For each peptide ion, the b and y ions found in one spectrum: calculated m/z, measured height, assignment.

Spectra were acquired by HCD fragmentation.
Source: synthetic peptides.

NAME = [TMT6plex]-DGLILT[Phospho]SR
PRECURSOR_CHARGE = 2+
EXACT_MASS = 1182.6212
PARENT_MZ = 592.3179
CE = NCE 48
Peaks
m/z:175.119; RelativeIntensity:56; ann:y_1+
m/z:262.151; RelativeIntensity:25; ann:y_2+
m/z:345.197; RelativeIntensity:35; ann:b_1+
m/z:402.219; RelativeIntensity:56; ann:b_2+
m/z:515.303; RelativeIntensity:100; ann:b_3+
m/z:628.387; RelativeIntensity:28; ann:b_4+
m/z:741.471; RelativeIntensity:28; ann:b_5+

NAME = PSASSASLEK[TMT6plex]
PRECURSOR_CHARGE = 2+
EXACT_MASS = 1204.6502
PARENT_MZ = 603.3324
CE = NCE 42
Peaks
m/z:185.092; RelativeIntensity:52; ann:b_2+
m/z:256.129; RelativeIntensity:32; ann:b_3+
m/z:343.161; RelativeIntensity:13; ann:b_4+
m/z:376.276; RelativeIntensity:100; ann:y_1+
m/z:505.318; RelativeIntensity:80; ann:y_2+
m/z:618.402; RelativeIntensity:40; ann:y_3+
m/z:705.434; RelativeIntensity:87; ann:y_4+
m/z:776.472; RelativeIntensity:40; ann:y_5+
m/z:863.504; RelativeIntensity:31; ann:y_6+
m/z:950.536; RelativeIntensity:32; ann:y_7+
m/z:1021.573; RelativeIntensity:14; ann:y_8+
m/z:1108.605; RelativeIntensity:11; ann:y_9+

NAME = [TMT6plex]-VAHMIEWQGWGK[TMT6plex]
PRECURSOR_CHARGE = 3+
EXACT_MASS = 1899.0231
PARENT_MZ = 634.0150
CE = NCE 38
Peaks
m/z:269.171; RelativeIntensity:95; ann:b_3++
m/z:310.192; RelativeIntensity:1; ann:y_3++
m/z:329.239; RelativeIntensity:12; ann:b_1+
m/z:334.691; RelativeIntensity:94; ann:b_4++
m/z:376.276; RelativeIntensity:22; ann:y_1+
m/z:391.233; RelativeIntensity:38; ann:b_5++
m/z:400.276; RelativeIntensity:33; ann:b_2+
m/z:433.297; RelativeIntensity:100; ann:y_2+
m/z:455.755; RelativeIntensity:94; ann:b_6++
m/z:537.335; RelativeIntensity:97; ann:b_3+
m/z:548.794; RelativeIntensity:10; ann:b_7++
m/z:612.823; RelativeIntensity:9; ann:b_8++
m/z:619.377; RelativeIntensity:27; ann:y_3+
m/z:641.334; RelativeIntensity:9; ann:b_9++
m/z:668.375; RelativeIntensity:42; ann:b_4+
m/z:676.398; RelativeIntensity:89; ann:y_4+
m/z:781.459; RelativeIntensity:15; ann:b_5+
m/z:804.457; RelativeIntensity:16; ann:y_5+
m/z:910.502; RelativeIntensity:22; ann:b_6+
m/z:990.536; RelativeIntensity:7; ann:y_6+
m/z:1096.581; RelativeIntensity:2; ann:b_7+
m/z:1119.578; RelativeIntensity:4; ann:y_7+

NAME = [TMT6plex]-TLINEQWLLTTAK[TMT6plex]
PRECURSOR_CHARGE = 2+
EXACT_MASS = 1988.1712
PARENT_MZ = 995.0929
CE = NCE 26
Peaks
m/z:331.218; RelativeIntensity:46; ann:b_1+
m/z:376.276; RelativeIntensity:86; ann:y_1+
m/z:444.302; RelativeIntensity:66; ann:b_2+
m/z:447.313; RelativeIntensity:59; ann:y_2+
m/z:548.361; RelativeIntensity:61; ann:y_3+
m/z:557.386; RelativeIntensity:100; ann:b_3+
m/z:649.408; RelativeIntensity:95; ann:y_4+
m/z:671.429; RelativeIntensity:31; ann:b_4+
m/z:762.492; RelativeIntensity:63; ann:y_5+
m/z:800.472; RelativeIntensity:50; ann:b_5+
m/z:875.576; RelativeIntensity:45; ann:y_6+
m/z:928.530; RelativeIntensity:47; ann:b_6+
m/z:1061.656; RelativeIntensity:32; ann:y_7+
m/z:1114.609; RelativeIntensity:29; ann:b_7+
m/z:1189.714; RelativeIntensity:22; ann:y_8+
m/z:1227.693; RelativeIntensity:26; ann:b_8+
m/z:1318.757; RelativeIntensity:8; ann:y_9+
m/z:1340.778; RelativeIntensity:15; ann:b_9+
m/z:1432.800; RelativeIntensity:16; ann:y_10+
m/z:1441.825; RelativeIntensity:6; ann:b_10+
m/z:1545.884; RelativeIntensity:4; ann:y_11+

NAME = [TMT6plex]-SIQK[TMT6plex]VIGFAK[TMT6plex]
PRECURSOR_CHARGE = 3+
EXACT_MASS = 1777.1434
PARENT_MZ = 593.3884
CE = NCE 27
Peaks
m/z:376.276; RelativeIntensity:8; ann:y_1+
m/z:430.286; RelativeIntensity:4; ann:b_2+
m/z:447.313; RelativeIntensity:10; ann:y_2+
m/z:458.305; RelativeIntensity:18; ann:b_4++
m/z:507.839; RelativeIntensity:49; ann:b_5++
m/z:564.381; RelativeIntensity:100; ann:b_6++
m/z:651.403; RelativeIntensity:59; ann:y_4+
m/z:666.426; RelativeIntensity:10; ann:b_8++
m/z:674.939; RelativeIntensity:8; ann:y_8++
m/z:701.945; RelativeIntensity:9; ann:b_9++
m/z:731.482; RelativeIntensity:8; ann:y_9++
m/z:764.487; RelativeIntensity:22; ann:y_5+
m/z:863.555; RelativeIntensity:5; ann:y_6+

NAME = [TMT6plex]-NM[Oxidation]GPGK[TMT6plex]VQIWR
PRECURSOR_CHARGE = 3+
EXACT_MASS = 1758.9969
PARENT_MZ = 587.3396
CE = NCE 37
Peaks
m/z:175.119; RelativeIntensity:100; ann:y_1+
m/z:344.213; RelativeIntensity:30; ann:b_1+
m/z:361.198; RelativeIntensity:12; ann:y_2+
m/z:474.282; RelativeIntensity:7; ann:y_3+
m/z:491.249; RelativeIntensity:4; ann:b_2+
m/z:529.837; RelativeIntensity:3; ann:y_6++
m/z:530.305; RelativeIntensity:18; ann:b_6++
m/z:548.270; RelativeIntensity:5; ann:b_3+
m/z:558.348; RelativeIntensity:4; ann:y_7++
m/z:579.839; RelativeIntensity:15; ann:b_7++
m/z:602.341; RelativeIntensity:11; ann:y_4+
m/z:606.874; RelativeIntensity:30; ann:y_8++
m/z:635.385; RelativeIntensity:57; ann:y_9++
m/z:643.868; RelativeIntensity:34; ann:b_8++
m/z:700.410; RelativeIntensity:16; ann:b_9++
m/z:701.409; RelativeIntensity:11; ann:y_5+
m/z:708.903; RelativeIntensity:4; ann:y_10++
m/z:793.450; RelativeIntensity:7; ann:b_10++
m/z:1212.741; RelativeIntensity:1; ann:y_8+
m/z:1269.763; RelativeIntensity:1; ann:y_9+

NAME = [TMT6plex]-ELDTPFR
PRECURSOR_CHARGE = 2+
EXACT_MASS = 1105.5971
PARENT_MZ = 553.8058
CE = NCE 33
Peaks
m/z:175.119; RelativeIntensity:32; ann:y_1+
m/z:322.187; RelativeIntensity:1; ann:y_2+
m/z:359.213; RelativeIntensity:14; ann:b_1+
m/z:419.240; RelativeIntensity:7; ann:y_3+
m/z:472.297; RelativeIntensity:6; ann:b_2+
m/z:520.288; RelativeIntensity:86; ann:y_4+
m/z:587.324; RelativeIntensity:100; ann:b_3+
m/z:635.315; RelativeIntensity:3; ann:y_5+
m/z:688.371; RelativeIntensity:26; ann:b_4+
m/z:748.399; RelativeIntensity:5; ann:y_6+
m/z:785.424; RelativeIntensity:2; ann:b_5+
m/z:932.493; RelativeIntensity:6; ann:b_6+